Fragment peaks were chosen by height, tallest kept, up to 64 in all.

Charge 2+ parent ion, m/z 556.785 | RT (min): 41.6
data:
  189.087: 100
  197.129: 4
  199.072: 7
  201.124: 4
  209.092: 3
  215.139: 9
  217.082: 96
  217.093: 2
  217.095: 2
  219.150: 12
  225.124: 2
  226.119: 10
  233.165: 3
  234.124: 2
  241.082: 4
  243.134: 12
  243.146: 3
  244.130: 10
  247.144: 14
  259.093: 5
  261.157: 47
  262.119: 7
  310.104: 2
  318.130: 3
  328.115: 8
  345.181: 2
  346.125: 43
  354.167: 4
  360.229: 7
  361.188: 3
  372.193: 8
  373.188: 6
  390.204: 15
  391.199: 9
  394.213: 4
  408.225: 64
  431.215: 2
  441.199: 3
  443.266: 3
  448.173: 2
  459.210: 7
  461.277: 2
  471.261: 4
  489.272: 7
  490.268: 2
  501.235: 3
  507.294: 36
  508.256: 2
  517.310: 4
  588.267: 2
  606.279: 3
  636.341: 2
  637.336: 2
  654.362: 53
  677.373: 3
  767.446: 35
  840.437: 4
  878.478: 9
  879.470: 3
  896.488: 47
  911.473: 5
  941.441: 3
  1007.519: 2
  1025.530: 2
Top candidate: SEELFVFNK
Probability correct: 99%
Formula: C52H77N11O16
Bonds covered: 7 of 8
Protein match: Transcription termination/antitermination protein NusA (nusA, Q8KFT2)
Position in protein: 445-453
Protein's organism: Chlorobaculum tepidum
What each peak is: 189.087 a2, 199.072 b2-H2O, 215.139 int EL-CO, 217.082 b2, 219.150 int FV-CO, 225.124 int EL-H2O, 234.124 int FN-CO, 241.082 int EE-H2O, 243.134 int EL, 243.146 y2-H2O, 244.130 y2-NH3, 247.144 int FV, 259.093 int EE, 261.157 y2, 262.119 int FN, 318.130 a3, 328.115 b3-H2O, 346.125 b3, 360.229 int LFV, 361.188 int VFN, 372.193 int ELF-H2O, 390.204 int ELF, 391.199 y3-NH3, 394.213 int FVF, 408.225 y3, 431.215 a4, 441.199 b4-H2O, 459.210 b4, 489.272 int ELFV, 490.268 y4-NH3, 507.294 y4, 508.256 int FVFN, 588.267 b5-H2O, 606.279 b5, 637.336 y5-NH3, 654.362 y5, 767.446 y6, 878.478 y7-H2O, 879.470 y7-NH3, 896.488 y7, 1007.519 y8-H2O, 1025.530 y8

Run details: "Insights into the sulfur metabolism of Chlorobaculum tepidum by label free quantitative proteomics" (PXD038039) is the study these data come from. The origin of the sample is Chlorobaculum tepidum TLS. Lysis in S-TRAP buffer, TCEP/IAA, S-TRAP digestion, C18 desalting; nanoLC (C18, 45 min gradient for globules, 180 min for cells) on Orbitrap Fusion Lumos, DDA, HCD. Recorded for this sample: material: extracellular sulfur globules; time: 40 hours post incubation. The proteins had been digested by trypsin. The data were collected using HCD fragmentation.